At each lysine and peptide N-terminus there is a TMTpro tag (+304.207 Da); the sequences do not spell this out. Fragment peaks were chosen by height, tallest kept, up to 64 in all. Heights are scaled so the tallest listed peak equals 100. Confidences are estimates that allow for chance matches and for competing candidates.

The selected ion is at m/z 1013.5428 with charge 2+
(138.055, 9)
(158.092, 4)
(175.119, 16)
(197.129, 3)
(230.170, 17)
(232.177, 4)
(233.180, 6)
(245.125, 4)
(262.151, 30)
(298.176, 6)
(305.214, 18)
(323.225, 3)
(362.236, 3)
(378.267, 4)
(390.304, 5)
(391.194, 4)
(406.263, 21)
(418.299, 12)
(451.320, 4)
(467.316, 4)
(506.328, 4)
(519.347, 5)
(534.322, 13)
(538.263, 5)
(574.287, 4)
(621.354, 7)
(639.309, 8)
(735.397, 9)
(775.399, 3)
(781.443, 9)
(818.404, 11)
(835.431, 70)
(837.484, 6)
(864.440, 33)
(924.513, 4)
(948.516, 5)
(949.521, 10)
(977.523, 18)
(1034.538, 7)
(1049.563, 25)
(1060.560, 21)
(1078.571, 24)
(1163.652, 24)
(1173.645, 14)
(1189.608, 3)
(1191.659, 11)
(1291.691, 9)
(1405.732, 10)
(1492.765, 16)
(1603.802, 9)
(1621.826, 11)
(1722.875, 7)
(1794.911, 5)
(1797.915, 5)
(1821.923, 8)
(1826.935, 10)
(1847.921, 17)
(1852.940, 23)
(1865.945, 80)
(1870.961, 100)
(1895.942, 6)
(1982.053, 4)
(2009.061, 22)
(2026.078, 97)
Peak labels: 158.092: y1-NH3, 175.119: y1, 197.129: int. PV, 245.125: y2-NH3, 262.151: y2, 298.176: int. PVT, 305.214: intact tag, 378.267: a1, 391.194: y3, 406.263: b1, 506.328: a2, 534.322: b2, 538.263: y4, 574.287: int. PVTFE, 621.354: b3, 639.309: y5, 735.397: b4, 818.404: y7-NH3, 835.431: y7, 864.440: b5, 948.516: y8, 977.523: b6, 1049.563: y9, 1060.560: b7-H2O, 1078.571: b7, 1163.652: a8, 1173.645: b8-H2O, 1191.659: b8, 1291.691: y11, 1405.732: y12, 1492.765: y13, 1603.802: y14-NH3, 2026.078: precursor
ID: TQSNEITIPVTFESR
Probability correct: 0.99
Calculated monoisotopic mass: 2025.0703 Da | Error: +0.4 ppm | Share of listed intensity explained: 57% | Backbone bonds with an ion: 13 of 14 | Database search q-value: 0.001 | Protein match: Heat shock protein beta-1 (HSPB1, P04792) | Position in protein: 174-188 | Organism: Homo sapiens | Measured neutral mass: 2025.071 Da | Peptide ends: one end was not made by the enzyme

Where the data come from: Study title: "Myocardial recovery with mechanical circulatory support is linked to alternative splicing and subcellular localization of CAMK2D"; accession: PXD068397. Sample from Homo sapiens. Digested with trypsin. The data come from Q Exactive HF-X. Where isotope peaks gave a fragment's charge, it was converted to its singly charged m/z.